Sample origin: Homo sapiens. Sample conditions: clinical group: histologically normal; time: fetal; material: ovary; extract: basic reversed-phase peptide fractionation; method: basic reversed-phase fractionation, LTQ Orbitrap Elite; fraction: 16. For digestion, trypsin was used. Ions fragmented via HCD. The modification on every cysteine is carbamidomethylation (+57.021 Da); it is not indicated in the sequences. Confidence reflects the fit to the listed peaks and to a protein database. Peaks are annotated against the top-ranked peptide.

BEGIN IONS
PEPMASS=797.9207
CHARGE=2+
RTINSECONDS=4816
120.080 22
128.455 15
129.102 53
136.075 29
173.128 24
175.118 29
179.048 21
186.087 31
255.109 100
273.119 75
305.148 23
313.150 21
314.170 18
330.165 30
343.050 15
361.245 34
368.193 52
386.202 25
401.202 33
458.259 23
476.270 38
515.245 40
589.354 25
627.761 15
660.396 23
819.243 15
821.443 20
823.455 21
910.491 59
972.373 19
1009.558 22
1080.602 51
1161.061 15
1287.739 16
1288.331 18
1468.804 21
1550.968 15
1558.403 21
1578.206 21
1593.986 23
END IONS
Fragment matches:
ion	m/z
y3 +TLK	361.245
y4 +D	476.270
y5 +I	589.354
y6 +A	660.396
y7 +Y	823.455
y8 +S	910.491
y9 +V	1009.558
y10 +A	1080.602
b2 +(+43.01)-AA	186.087
b3 +S	273.119
b4 +L	386.202
b5 +E	515.245
y1-H2O	129.102
y4-H2O	458.259
b3-H2O	255.109
b4-H2O	368.193
int(LEA)	314.170
int(SLE)	330.165
int(ASLE)	401.202
imm. Y	136.075
Sequence: (+43.01)-AASLEAVSYAIDTLK
Assignment confidence: very strong, 99%
Elemental formula: C70H115N17O25 | Mass error: +1.2 ppm | Intensity explained: 67% | Bond coverage: 11 of 14 | From protein: Molybdopterin synthase catalytic subunit (MOCS2, O96007) | Residues: 145-159 | Organism: Homo sapiens | Measured neutral mass: 1593.827 Da | Stretches of unproven order: A1-A2, T13-K15